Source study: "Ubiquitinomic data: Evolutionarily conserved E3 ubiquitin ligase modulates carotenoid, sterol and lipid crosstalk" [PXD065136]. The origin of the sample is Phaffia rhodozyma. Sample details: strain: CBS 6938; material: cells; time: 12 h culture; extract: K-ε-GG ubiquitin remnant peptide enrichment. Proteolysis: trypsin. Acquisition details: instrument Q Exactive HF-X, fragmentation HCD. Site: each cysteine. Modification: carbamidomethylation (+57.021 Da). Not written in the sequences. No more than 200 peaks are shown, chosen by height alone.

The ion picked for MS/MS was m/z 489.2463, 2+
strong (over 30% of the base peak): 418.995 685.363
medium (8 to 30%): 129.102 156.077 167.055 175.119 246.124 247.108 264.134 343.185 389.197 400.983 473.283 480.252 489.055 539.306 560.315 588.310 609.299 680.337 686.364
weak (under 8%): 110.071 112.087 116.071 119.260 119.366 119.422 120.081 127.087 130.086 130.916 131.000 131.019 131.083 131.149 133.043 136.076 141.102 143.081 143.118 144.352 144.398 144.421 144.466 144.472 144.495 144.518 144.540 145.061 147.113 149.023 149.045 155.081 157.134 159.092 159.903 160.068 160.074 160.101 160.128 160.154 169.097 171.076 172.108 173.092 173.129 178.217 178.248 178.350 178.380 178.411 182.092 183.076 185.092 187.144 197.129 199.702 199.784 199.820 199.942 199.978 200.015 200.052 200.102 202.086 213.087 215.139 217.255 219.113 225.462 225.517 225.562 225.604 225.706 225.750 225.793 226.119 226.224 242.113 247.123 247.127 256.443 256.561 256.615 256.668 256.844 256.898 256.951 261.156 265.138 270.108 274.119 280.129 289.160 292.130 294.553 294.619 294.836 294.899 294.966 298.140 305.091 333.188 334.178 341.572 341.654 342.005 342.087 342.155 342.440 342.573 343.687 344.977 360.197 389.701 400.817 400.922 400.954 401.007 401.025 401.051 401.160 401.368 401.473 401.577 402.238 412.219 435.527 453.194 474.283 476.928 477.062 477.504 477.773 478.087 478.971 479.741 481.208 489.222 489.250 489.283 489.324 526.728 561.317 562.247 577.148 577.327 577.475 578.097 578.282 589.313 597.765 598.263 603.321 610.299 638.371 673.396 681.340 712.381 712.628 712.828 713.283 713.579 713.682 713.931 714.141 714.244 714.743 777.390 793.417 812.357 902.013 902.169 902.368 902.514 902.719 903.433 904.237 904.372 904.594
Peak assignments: y1 +R (175.119), y2 +N (289.160), y3 +A (360.197), y4 +I (473.283), y5 +S (560.315), y6 +I (673.396), b2 +SG (145.061), b3 +C (305.091), imm. R-NH3 (112.087), imm. C(cam) (133.043), y4 13C (474.283), y5 13C (561.317)
Proposed sequence: SGCISIANR, probability 90%
PTMs: only the fixed ones
Theoretical neutral mass: 976.4760 Da
Precursor mass error: +2.1 ppm
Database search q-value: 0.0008
From protein: Vacuolar fusion protein MON1 (A0A0F7SSM3)
Location: 582-590
Organism: Phaffia rhodozyma
Residues the ladder does not order: S1-G2